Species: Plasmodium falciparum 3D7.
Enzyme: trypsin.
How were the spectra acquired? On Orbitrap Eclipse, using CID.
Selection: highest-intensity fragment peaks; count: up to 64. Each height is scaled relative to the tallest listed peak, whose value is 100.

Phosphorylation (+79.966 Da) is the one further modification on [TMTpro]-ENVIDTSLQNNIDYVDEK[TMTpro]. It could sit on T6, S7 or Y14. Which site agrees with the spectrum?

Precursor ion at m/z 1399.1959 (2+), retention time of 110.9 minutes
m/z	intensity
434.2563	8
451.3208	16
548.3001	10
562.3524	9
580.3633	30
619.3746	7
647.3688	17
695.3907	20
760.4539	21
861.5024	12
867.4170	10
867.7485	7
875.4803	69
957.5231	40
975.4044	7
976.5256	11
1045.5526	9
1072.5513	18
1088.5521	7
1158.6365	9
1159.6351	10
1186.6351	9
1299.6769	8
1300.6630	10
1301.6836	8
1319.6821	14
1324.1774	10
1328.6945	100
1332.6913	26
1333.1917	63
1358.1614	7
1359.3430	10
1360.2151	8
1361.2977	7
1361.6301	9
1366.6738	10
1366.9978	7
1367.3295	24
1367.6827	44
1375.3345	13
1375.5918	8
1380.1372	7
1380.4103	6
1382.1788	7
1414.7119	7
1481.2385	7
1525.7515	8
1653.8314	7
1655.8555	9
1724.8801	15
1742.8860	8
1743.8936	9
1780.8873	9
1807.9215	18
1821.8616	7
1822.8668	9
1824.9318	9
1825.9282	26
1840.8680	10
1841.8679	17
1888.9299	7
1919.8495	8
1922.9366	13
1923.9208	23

b6 at 976.5256 and y12 at 1821.8616 will fit S7 but will not fit T6. The evidence from y5 at 957.5231, y6 at 1072.5513 and b13 at 1840.8680 fits S7 and not Y14. The position is S7, as in [TMTpro]-ENVIDTS[Phospho]LQNNIDYVDEK[TMTpro].

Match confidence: very strong
Ion assignments:
434.2563	b1
451.3208	y1
548.3001	b2
562.3524	y2-H2O
580.3633	y2
619.3746	a3
647.3688	b3
695.3907	y3
760.4539	b4
875.4803	b5
957.5231	y5
976.5256	b6
1045.5526	b7-H3PO4
1072.5513	y6
1158.6365	b8-H3PO4
1159.6351	b8-H3PO4 isotope
1299.6769	y8
1742.8860	b13-H3PO4
1743.8936	b13-H3PO4 isotope
1821.8616	y12
1822.8668	b13-H2O
1824.9318	y13-H3PO4
1840.8680	b13
1841.8679	b13 isotope